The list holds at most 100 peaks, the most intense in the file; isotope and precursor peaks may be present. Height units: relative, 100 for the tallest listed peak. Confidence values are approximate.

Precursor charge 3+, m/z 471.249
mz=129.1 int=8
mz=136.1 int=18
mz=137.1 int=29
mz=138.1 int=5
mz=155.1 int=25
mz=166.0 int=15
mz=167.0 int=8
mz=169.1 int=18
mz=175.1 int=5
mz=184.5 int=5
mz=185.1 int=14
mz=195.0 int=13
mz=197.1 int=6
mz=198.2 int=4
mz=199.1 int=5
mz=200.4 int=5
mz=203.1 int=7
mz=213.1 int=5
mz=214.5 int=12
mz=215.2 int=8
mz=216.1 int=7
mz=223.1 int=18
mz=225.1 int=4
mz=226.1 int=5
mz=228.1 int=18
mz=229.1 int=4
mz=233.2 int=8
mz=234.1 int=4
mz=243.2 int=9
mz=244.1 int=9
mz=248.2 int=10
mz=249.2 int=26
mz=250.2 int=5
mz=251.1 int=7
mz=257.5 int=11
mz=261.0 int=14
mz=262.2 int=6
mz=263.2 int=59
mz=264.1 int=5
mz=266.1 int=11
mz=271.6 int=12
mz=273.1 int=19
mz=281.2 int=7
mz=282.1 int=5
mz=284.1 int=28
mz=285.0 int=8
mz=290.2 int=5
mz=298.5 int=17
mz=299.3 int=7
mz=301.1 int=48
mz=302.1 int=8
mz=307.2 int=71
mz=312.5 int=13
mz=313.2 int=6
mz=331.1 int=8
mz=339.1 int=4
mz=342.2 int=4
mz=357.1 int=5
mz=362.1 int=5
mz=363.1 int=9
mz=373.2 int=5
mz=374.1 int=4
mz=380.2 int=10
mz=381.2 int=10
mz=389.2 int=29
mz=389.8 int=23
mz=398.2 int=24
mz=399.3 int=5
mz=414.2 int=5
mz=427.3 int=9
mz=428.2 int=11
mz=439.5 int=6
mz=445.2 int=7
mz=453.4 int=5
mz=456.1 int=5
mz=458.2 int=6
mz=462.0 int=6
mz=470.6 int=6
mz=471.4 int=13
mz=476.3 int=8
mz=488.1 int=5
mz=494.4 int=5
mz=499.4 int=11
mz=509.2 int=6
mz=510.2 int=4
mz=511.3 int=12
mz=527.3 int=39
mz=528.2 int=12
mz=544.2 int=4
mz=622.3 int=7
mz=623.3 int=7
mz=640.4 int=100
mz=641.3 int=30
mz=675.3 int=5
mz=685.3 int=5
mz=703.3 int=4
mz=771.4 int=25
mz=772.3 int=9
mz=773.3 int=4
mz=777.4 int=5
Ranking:
#1 HGK[Label:13C(6)15N(2)]NPVMELNEK[Label:13C(6)15N(2)] [0.99]
Elemental formula: C47[13C]12H98N14[15N]4O19S | Calculated monoisotopic mass: 1410.7260 Da | Explained intensity: 32% | Bonds covered: 9 of 11
Marked peaks: 137.1 y1-H2O, 155.1 y1, 166.0 b3(2+), 195.0 b2, 223.1 b4(2+), 266.1 y2-H2O, 284.1 y2, 301.1 b8(3+), 331.1 b3, 380.2 y3-H2O, 398.2 y3, 399.3 y3 13C, 428.2 b4-NH3, 445.2 b4, 511.3 y4, 622.3 y5-H2O, 640.4 y5, 771.4 y6

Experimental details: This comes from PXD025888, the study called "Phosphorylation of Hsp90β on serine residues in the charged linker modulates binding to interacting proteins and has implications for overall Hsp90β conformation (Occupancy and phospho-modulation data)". Organism of origin: Homo sapiens. The measurements were made on Orbitrap Fusion. Fragment m/z values are accurate only to about 0.5.